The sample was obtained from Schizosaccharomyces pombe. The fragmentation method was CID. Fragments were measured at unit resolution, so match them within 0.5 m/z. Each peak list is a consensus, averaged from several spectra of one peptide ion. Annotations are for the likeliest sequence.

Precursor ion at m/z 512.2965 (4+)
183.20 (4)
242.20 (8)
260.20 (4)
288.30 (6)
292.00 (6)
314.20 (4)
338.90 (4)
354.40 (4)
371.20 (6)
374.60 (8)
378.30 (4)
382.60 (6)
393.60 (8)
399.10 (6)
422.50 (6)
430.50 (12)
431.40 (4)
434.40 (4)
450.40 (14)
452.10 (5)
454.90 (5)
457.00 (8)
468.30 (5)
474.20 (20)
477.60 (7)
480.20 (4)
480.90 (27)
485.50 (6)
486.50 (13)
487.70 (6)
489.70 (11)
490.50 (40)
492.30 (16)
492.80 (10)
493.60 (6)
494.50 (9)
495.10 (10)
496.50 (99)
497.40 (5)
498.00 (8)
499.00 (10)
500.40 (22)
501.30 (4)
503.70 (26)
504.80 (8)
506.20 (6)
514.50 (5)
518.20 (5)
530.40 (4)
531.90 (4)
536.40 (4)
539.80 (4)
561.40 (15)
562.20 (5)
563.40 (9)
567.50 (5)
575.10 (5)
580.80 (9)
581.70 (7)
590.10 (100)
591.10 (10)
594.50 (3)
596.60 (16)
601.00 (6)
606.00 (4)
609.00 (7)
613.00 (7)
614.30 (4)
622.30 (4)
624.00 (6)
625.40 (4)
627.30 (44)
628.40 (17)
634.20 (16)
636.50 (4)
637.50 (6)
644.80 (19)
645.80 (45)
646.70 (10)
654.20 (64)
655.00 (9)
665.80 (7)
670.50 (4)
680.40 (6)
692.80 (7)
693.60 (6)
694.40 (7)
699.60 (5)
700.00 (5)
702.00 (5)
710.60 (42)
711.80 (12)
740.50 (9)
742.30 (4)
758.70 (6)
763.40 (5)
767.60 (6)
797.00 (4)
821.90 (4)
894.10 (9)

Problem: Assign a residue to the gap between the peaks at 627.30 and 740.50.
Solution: The two peaks differ by 113.20; this matches leucine or isoleucine (L/I), residue mass 113.08.

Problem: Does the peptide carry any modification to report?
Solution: The answer is yes: oxidation on M1.

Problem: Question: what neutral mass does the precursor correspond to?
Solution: Applying (m/z − 1.00728) × 4 yields 2045.157 Da.

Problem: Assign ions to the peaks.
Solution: y2-18 = 242.20, y2 = 260.20, y12^3 = 474.20, y8^2 = 492.80, y9^2 = 561.40, y10^2 = 590.10, b10^2 or b15^3 = 596.60, b5 = 627.30, b5+i = 628.40, b16^3 or y16^3 = 634.20, y11^2 = 654.20, y12^2 = 710.60, b6 = 740.50, b15^2 = 894.10

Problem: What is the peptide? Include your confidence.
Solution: {"M(+15.99)RPIILQGHERPLTQIK": "99%"}

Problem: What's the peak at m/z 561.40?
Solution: The peak at m/z 561.40 is assigned to y9^2, which represents the last 9 residues (HERPLTQIK), charge 2+.

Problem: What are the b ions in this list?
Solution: b5, b6 and b15.